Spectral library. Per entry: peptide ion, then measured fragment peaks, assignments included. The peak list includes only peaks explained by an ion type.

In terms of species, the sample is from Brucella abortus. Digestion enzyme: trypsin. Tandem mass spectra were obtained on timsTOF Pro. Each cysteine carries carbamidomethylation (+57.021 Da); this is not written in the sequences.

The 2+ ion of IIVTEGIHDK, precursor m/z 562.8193
199.181|7 [a2]
244.130|2 [y2-18]
262.136|4 [y2]
288.119|2 [int TEG]
326.246|2 [b3]
399.199|32 [y3]
401.202|6 [int TEGI]
423.201|4 [int GIHD]
449.739|2 [y8^2]
497.280|2 [y9-18^2]
506.285|6 [y9^2]
512.290|2 [y4]
556.333|2 [b5]
569.308|19 [y5]
680.332|5 [y6-18]
698.349|22 [y6]
799.397|59 [y7]
880.450|11 [y8-18]
898.463|100 [y8]
Certainty: 99%

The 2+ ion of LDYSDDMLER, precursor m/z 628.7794
201.124|4 [a2]
229.116|7 [b2]
279.098|4 [int DY]
392.176|7 [b3]
417.245|23 [y3]
461.207|8 [b4-18]
481.158|4 [int DYSD]
514.729|16 [y8^2]
531.256|8 [y4-17]
548.287|33 [y4]
594.249|3 [b5]
619.775|13 [precursor-18^2]
663.310|42 [y5]
691.248|4 [b6-18]
761.320|5 [y6-17]
778.341|50 [y6]
847.362|4 [y7-18]
865.372|100 [y7]
1028.432|44 [y8]
1126.435|6 [y9-17]
1143.465|57 [y9]
Certainty: 99%

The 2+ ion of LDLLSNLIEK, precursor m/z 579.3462
229.117|4 [b2]
276.156|3 [y2]
314.206|26 [a3]
315.168|10 [int LSN]
342.206|9 [b3]
399.743|3 [y7-18^2]
427.294|12 [a4]
428.250|16 [int LLSN]
455.287|4 [b4]
470.258|4 [int NLIE]
502.325|12 [y4]
524.303|5 [b5-18]
639.335|3 [b6-17]
656.357|8 [b6]
703.399|100 [y6]
752.426|2 [b7-17]
798.467|12 [y7-18]
816.483|43 [y7]
912.532|3 [y8-17]
913.537|3 [y8-17 iso1]
929.569|44 [y8]
1044.593|33 [y9]
Certainty: 99%